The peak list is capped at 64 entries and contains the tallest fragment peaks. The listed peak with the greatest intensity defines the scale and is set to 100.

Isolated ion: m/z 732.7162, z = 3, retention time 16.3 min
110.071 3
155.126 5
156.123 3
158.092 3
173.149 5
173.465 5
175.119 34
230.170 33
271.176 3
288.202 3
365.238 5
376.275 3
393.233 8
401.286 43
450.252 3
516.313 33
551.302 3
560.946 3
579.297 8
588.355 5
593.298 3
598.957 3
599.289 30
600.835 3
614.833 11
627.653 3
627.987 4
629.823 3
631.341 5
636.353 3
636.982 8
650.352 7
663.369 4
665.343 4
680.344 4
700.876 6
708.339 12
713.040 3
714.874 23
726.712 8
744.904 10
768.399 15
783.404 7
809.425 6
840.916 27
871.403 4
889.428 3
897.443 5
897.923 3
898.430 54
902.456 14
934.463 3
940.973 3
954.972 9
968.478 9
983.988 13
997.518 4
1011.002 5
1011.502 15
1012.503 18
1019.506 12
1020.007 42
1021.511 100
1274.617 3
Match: (+229.16)-YGEEYK(+229.16)AEHDDLLR [99%]
Modified residues: a TMT 6/10/11-plex tag on the N-terminus and a TMT 6/10/11-plex tag on K6 | Elemental formula: C92[13C]8H152N22[15N]2O31 | Theoretical neutral mass: 2195.1264 Da | Matched intensity: 56% | Bonds covered: 13 of 13 | Protein match: Transketolase (CTHT_0066780, G0SGL7) | Position in protein: 319-332 | Taxon: Chaetomium thermophilum | Measured neutral mass: 2195.127 Da | Stretches of unproven order: none
Annotation:
110.071 3 H immonium
155.126 5 ?
156.123 3 ?
158.092 3 y1-NH3
173.149 5 ?
173.465 5 ?
175.119 34 y1
230.170 33 intact tag
271.176 3 y2-NH3
288.202 3 y2
365.238 5 a1
376.275 3 ?
393.233 8 b1
401.286 43 y3
450.252 3 b2
516.313 33 y4
551.302 3 a3
560.946 3 ?
579.297 8 b3
588.355 5 ?
593.298 3 ?
598.957 3 ?
599.289 30 ?
600.835 3 ?
614.833 11 b6++
627.653 3 ?
627.987 4 ?
629.823 3 ?
631.341 5 y5
636.353 3 ?
636.982 8 ?
650.352 7 b7++
663.369 4 y9++
665.343 4 ?
680.344 4 a4
700.876 6 ?
708.339 12 b4
713.040 3 ?
714.874 23 b8++
726.712 8 parent-H2O+++
744.904 10 y10++
768.399 15 y6
783.404 7 b9++
809.425 6 y11++
840.916 27 b10++
871.403 4 b5
889.428 3 b11-H2O++
897.443 5 y7
897.923 3 ?
898.430 54 b11++
902.456 14 y13++
934.463 3 ?
940.973 3 ?
954.972 9 b12++
968.478 9 y8
983.988 13 ?
997.518 4 ?
1011.002 5 ?
1011.502 15 ?
1012.503 18 ?
1019.506 12 ?
1020.007 42 ?
1021.511 100 ?
1274.617 3 ?

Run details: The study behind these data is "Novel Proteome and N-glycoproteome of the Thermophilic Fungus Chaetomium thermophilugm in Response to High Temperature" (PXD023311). Derived from Thermochaetoides thermophila. Recorded for this sample: strain: CGMCC 3.17990; material: mycelium; medium: CCM medium; time: 3 days growth; temperature: 30, 50 and 55 °C mixed in one TMT set; fraction: 5. Enzyme used for proteolysis: trypsin. Instrument and fragmentation method: Q Exactive Plus, HCD.